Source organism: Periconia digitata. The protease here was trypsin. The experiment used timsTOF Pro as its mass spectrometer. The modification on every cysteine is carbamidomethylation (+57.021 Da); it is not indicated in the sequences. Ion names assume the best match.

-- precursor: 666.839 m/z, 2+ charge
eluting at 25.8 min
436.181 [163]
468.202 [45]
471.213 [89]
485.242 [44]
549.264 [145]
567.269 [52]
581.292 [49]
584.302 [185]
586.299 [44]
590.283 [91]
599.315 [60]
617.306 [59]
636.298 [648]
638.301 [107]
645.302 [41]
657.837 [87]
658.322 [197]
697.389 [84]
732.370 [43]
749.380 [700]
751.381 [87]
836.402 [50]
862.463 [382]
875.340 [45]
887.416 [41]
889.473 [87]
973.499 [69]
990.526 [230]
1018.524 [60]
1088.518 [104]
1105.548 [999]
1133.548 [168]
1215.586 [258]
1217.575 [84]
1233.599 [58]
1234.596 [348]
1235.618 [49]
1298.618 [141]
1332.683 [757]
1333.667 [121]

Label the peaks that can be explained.
1105.548 (y9), 749.380 (y6), 636.298 (y5), 862.463 (y7), 1215.586 (y10-18), 990.526 (y8), 658.322 (precursor-17(2+)), 584.302 (b5), 436.181 (y3), 549.264 (y4), 1088.518 (y9-17), 471.213 (b4), 657.837 (precursor-18(2+)), 697.389 (b6), 973.499 (y8-17), 617.306 (y10(2+)), 1233.599 (y10), 567.269 (b5-17), 732.370 (y6-17)

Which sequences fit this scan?
VQDQLLSICEK, secure, 99%

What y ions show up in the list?
y3, y4, y5, y6, y7, y8, y9 and y10.